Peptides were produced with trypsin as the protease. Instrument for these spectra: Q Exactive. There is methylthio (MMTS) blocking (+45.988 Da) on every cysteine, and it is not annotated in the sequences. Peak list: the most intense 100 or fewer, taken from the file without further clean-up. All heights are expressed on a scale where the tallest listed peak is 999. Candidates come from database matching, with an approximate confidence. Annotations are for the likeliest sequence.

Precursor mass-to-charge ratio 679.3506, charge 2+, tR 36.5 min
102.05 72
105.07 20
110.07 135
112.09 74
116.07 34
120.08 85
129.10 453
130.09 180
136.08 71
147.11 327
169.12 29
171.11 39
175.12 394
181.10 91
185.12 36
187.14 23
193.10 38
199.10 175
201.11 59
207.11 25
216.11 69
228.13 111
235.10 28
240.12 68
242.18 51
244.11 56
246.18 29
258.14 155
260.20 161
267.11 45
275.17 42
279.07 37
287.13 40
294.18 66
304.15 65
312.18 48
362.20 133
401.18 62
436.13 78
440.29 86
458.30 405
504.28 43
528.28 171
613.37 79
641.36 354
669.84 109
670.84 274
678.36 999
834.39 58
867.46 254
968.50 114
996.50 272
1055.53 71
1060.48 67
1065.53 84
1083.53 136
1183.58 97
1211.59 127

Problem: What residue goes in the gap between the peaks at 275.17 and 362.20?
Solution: The observed gap, 87.03, agrees with the residue mass of serine (S), 87.03.

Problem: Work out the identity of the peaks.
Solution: 147.11: y1 +K, 275.17: y2 +Q, 362.20: y3 +S, 528.28: b4, 641.36: b5 +L, 867.46: b7 +PE, 996.50: b8 +E, 1083.53: b9 +S, 1211.59: b10 +Q, 130.09: y1-NH3, 1183.58: y10-H2O, 312.18: b5-H2O^2, 1065.53: b9-H2O, 613.37: a5, 968.50: a8, 1055.53: a9, 670.84: precursor-NH3^2, 112.09: imm. R-NH3

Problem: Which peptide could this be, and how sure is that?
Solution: RIEELPEESQK (0.99)

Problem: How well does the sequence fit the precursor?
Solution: Theory gives m/z 679.3515; the error is then -1.4 ppm.